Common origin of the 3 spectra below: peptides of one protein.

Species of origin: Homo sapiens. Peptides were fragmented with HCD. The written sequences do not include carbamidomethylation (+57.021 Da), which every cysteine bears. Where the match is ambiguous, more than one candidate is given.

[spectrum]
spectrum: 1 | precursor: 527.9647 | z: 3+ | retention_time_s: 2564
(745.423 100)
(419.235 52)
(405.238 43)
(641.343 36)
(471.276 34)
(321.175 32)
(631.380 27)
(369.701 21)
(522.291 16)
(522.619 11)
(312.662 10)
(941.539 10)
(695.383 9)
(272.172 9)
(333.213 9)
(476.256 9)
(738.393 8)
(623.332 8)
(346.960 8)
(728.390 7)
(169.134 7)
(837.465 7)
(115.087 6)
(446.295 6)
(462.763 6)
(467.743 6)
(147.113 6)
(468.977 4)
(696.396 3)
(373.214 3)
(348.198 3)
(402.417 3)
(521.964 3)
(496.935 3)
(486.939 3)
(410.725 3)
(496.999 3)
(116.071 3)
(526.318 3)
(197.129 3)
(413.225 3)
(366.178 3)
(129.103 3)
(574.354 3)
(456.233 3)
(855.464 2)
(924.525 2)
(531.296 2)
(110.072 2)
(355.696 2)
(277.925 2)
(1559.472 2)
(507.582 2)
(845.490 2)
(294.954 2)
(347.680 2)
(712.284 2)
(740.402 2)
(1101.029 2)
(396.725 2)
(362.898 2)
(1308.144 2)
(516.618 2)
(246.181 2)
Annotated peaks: imm. H (110.072) | y(1)-H2O+ (129.103) | y(1)+ (147.113) | PV-CO internal (169.134) | PV internal (197.129) | y(2)+ (246.181) | b(5)-NH3++ (312.662) | b(5)++ (321.175) | y(3)+ (333.213) | HLD internal (366.178) | b(6)++ (369.701) | y(7)++ (373.214) | b(7)-NH3++ (410.725) | b(3)+ (413.225) | b(7)++ (419.235) | y(4)+ (446.295) | y(9)-NH3++ (462.763) | b(8)-NH3++ (467.743) | y(9)++ (471.276) | b(8)++ (476.256) | p-H2O+++ (521.964) | p-NH3+++ (522.291) | b(4)+ (526.318) | y(5)+ (574.354) | b(5)-H2O+ (623.332) | y(6)+ (631.380) | b(5)+ (641.343) | y(7)-NH3+ (728.390) | b(6)+ (738.393) | y(7)+ (745.423) | b(7)+ (837.465) | y(9)-NH3+ (924.525) | y(9)+ (941.539)
Proposed peptide: KFHLDPVNGQISVK
Confidence: 0.99

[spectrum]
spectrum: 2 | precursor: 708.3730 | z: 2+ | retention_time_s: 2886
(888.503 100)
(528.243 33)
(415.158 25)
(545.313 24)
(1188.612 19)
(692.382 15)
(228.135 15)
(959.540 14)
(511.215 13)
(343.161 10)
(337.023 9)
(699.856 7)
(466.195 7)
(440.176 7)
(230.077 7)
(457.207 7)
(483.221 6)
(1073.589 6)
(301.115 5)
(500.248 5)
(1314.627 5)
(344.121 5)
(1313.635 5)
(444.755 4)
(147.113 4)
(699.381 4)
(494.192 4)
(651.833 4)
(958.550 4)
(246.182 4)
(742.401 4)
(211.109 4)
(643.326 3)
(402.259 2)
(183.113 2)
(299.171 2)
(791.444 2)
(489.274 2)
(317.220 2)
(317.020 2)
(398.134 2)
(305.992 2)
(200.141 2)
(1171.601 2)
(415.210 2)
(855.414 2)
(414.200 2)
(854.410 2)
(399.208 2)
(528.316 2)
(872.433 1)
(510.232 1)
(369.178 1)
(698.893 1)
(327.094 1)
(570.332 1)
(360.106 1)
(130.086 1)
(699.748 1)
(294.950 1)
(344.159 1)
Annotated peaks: y(1)-NH3+ (130.086) | y(1)+ (147.113) | a(2)+ (200.141) | b(2)-NH3+ (211.109) | b(2)+ (228.135) | ND internal (230.077) | y(2)+ (246.182) | DNA internal (301.115) | y(3)+ (317.220) | b(3)+ (343.161) | NDN internal (344.121) | PMAV internal (399.208) | NDNA internal (415.158) | b(4)-NH3+ (440.176) | y(8)++ (444.755) | b(4)+ (457.207) | a(5)+ (500.248) | b(5)-H2O+ (510.232) | b(5)-NH3+ (511.215) | b(5)+ (528.243) | y(5)+ (545.313) | PVFPMA internal (643.326) | y(12)++ (651.833) | y(6)+ (692.382) | p-NH3++ (699.856) | y(7)+ (791.444) | b(8)-NH3+ (854.410) | b(8)-NH3+ M+1 (855.414) | y(8)+ (888.503) | y(9)+ (959.540) | y(10)+ (1073.589) | y(11)+ (1188.612)
Proposed peptide: INDNAPVFPMAVK
Confidence: 0.99

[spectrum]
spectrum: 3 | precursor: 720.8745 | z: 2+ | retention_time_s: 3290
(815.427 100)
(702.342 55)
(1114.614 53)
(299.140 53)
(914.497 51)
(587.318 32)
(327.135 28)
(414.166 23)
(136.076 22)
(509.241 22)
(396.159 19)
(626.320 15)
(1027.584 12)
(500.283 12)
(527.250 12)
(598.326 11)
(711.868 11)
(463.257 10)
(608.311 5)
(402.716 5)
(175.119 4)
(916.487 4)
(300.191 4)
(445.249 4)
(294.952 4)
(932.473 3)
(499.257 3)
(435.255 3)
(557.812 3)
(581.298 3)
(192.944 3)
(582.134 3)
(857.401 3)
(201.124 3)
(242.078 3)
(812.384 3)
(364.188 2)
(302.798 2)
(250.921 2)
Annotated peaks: imm. Y (136.076) | y(1)+ (175.119) | SL internal (201.124) | a(2)+ (299.140) | SLV internal (300.191) | b(2)+ (327.135) | YSL internal (364.188) | b(3)-H2O+ (396.159) | b(3)+ (414.166) | YSLV internal (463.257) | a(4)+ (499.257) | y(4)+ (500.283) | b(4)-H2O+ (509.241) | b(4)+ (527.250) | y(10)++ (557.812) | y(5)+ (587.318) | a(5)+ (598.326) | b(5)-H2O+ (608.311) | b(5)+ (626.320) | y(6)+ (702.342) | p-H2O++ (711.868) | y(7)+ (815.427) | y(8)+ (914.497) | y(9)+ (1027.584) | y(10)+ (1114.614)
Proposed peptide: YYSLVLDSPLDR
Confidence: 0.99

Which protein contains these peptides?
Protocadherin alpha-3 (PCDHA3, Q9Y5H8).

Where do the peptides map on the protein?
INDNAPVFPMAVK (126-138), KFHLDPVNGQISVK (292-305), YYSLVLDSPLDR (404-415).

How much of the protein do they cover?
39 of 950 residues (4%).